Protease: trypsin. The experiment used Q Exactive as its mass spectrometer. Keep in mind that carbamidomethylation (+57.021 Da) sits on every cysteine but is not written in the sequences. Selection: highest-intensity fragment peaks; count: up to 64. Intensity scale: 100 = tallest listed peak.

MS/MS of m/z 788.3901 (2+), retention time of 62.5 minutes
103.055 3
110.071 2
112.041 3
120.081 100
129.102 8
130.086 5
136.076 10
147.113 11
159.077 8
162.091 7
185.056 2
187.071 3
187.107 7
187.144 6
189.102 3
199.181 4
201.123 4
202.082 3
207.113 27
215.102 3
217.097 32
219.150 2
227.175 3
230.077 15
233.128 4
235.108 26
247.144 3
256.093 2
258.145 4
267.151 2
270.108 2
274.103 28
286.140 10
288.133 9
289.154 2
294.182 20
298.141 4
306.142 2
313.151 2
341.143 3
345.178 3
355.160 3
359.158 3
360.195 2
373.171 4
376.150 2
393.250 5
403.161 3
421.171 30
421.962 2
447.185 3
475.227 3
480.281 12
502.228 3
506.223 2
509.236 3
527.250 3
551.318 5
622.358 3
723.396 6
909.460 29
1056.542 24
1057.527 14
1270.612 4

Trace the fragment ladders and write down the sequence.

The neutral mass is 1574.766 Da for the 2+ precursor at m/z 788.3901.

Reading from the C-terminal end, the y series starts at water plus a proton (19.018):
y1 147.113: +128.095 = K
y2 294.182: +147.069 = F
y3 393.250: +99.068 = V
y4 480.281: +87.031 = S
y5 551.318: +71.037 = A
y6 622.358: +71.040 = A
y7 723.396: +101.038 = T
y(n) 909.460: +186.064 = maybe W, or A + D, or E + G; order not shown
y(n) 1056.542: +147.082 = F
Beyond the last y ion, up to the whole peptide (MH+): 519.23 = a gap, left open

b ladder from the N-terminus, baseline proton = 1.007:
b2 235.108: +234.101 = maybe A + Y, or F + S, or H + P; order not shown
b3 306.142: +71.034 = A
b4 421.171: +115.029 = D

The complement of y 1056.542 lies 99.07 from b 421.171: V

Combined: <234.101>ADVF<186.064>TAASVFK. These steps give only the mass of each gap.

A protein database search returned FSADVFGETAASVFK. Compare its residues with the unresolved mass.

The gap of 234.101 is FS, calculated 234.100.
The gap of 186.064 is GE, calculated 186.064.
Total: 1574.762 Da calculated, 1574.766 Da from the precursor.

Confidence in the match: firm, 99%
Peak annotations: y1 147.113, y2 294.182, y3 393.250, y4 480.281, y5 551.318, y6 622.358, y7 723.396, y9 909.460, y10 1056.542, y12 1270.612, b2 235.108, b3 306.142, b4 421.171, y1-H2O 129.102, y1-NH3 130.086, b2-H2O 217.097, b3-H2O 288.133, b4-H2O 403.161, b5-H2O 502.228, a2 207.113, int(SA) 159.077, int(AD) 187.071, int(SV) 187.107, int(DV) 215.102, int(VF-CO) 219.150, int(VF) 247.144, int(SAD-H2O) 256.093, int(ASV) 258.145, int(SAD) 274.103, int(ADV) 286.140, int(GETA) 359.158, int(SADV) 373.171, imm. F 120.081